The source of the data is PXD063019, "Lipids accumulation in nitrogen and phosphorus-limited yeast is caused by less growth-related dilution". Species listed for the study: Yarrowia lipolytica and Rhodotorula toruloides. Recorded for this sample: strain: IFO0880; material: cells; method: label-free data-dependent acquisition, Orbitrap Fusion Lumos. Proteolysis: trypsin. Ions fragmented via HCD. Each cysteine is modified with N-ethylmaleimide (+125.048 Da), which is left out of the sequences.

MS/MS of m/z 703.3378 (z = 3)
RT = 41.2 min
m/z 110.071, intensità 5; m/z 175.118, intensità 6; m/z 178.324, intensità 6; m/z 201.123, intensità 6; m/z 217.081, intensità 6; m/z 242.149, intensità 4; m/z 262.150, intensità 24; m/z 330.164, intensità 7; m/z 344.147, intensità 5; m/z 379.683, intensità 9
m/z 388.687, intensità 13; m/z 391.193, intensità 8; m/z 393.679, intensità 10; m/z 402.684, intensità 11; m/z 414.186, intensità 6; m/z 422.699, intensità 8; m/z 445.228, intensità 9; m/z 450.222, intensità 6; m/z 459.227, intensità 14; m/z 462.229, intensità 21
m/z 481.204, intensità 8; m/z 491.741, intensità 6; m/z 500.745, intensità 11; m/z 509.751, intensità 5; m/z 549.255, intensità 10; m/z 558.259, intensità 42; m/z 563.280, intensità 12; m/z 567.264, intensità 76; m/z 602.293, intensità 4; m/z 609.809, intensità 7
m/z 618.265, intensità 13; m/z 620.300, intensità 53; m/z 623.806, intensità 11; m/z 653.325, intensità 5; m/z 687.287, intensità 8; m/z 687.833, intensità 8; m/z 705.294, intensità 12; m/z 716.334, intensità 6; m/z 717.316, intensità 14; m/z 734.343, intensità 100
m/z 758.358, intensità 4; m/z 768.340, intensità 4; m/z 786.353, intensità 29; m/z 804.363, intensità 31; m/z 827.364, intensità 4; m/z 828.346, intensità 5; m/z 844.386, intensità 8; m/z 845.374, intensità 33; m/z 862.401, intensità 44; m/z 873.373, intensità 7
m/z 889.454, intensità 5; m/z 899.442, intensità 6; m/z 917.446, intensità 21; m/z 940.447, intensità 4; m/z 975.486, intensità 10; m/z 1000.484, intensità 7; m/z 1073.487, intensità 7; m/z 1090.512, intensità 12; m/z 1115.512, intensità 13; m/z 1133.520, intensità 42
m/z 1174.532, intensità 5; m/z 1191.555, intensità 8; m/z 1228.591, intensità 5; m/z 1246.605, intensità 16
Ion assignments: y1 at 175.118, y2 at 262.150, y3 at 391.193, y4 at 462.229, y5 at 563.280, y6 at 620.300, y7 at 734.343, y8 at 862.401, y9 at 975.486, y10 at 1090.512, y11 at 1191.555, b3 at 344.147, b4 at 481.204, b5 at 618.265, b6 at 705.294, b7 at 804.363, b7 2+ at 402.684, b8 at 917.446, b8 2+ at 459.227, b9 2+ at 509.751, b10 at 1133.520, b10 2+ at 567.264, b11 at 1246.605, b11 2+ at 623.806, b12 2+ at 687.833, y6-H2O at 602.293, y7-H2O at 716.334, y7-NH3 at 717.316, y8-H2O at 844.386, y8-NH3 at 845.374, y8-H2O 2+ at 422.699, y10-NH3 at 1073.487, y11-NH3 at 1174.532, b6-H2O at 687.287, b7-H2O at 786.353, b7-H2O 2+ at 393.679, b8-H2O at 899.442, b8-H2O 2+ at 450.222, b9-H2O at 1000.484, b9-H2O 2+ at 500.745, b10-H2O at 1115.512, b10-H2O 2+ at 558.259, b11-H2O at 1228.591, a2 at 217.081, a8 at 889.454, int LQ at 242.149, int ITD at 330.164, H immonium at 110.071
Candidate peptides:
1) EDVHHSVITDLQNGTAESR	99%
Elemental formula: C86H138N28O34; Theoretical neutral mass: 2106.9930 Da; Mass error: -0.7 ppm; Share of listed intensity explained: 89%; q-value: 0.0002; Measured neutral mass: 2106.992 Da